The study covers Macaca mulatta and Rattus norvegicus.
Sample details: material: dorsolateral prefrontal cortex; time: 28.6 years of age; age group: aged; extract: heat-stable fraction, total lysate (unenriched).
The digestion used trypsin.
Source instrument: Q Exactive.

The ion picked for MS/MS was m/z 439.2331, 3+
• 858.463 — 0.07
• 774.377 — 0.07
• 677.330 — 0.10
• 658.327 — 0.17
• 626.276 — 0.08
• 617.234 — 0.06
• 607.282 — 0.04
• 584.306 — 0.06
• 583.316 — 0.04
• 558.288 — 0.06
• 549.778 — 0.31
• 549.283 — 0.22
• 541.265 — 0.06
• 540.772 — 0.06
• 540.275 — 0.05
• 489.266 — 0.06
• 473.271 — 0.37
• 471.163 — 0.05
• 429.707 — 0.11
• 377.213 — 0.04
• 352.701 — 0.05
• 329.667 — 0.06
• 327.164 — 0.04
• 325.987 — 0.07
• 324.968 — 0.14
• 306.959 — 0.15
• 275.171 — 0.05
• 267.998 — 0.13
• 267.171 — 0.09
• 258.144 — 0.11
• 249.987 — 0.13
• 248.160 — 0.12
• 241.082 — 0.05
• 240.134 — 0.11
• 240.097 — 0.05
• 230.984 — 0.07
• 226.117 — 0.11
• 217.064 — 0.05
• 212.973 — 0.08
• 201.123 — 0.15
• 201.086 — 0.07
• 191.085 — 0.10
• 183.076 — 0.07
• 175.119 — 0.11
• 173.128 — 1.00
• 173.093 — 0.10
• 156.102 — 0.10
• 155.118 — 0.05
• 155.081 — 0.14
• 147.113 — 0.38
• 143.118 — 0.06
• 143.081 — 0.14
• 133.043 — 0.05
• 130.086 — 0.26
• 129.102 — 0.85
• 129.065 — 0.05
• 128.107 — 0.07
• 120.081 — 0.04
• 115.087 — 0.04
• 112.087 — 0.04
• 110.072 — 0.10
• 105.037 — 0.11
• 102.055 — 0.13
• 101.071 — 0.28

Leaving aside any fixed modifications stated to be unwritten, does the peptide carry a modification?
No, none to report.

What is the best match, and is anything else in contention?
TVQEEKQPQTK
Confidence: 99%
Alternative assignments: none close

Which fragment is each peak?
101.071 -> Imm-Q, 102.055 -> Imm-E, 129.102 -> y1-H2O, 130.086 -> y1-NH3, 147.113 -> y1, 173.128 -> a2, 201.123 -> b2, 248.160 -> y2, 327.164 -> int. PQT, 473.271 -> y4, 549.283 -> y9-H2O 2+, 549.778 -> y9-NH3 2+, 558.288 -> y9 2+, 583.316 -> y5-H2O, 584.306 -> y5-NH3, 858.463 -> y7

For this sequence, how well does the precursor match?
Against the calculated m/z of 439.2333, the error is -0.4 ppm.

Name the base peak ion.
The m/z 173.128 peak is a2, meaning the first 2 residues (TV), charge 1+, minus CO.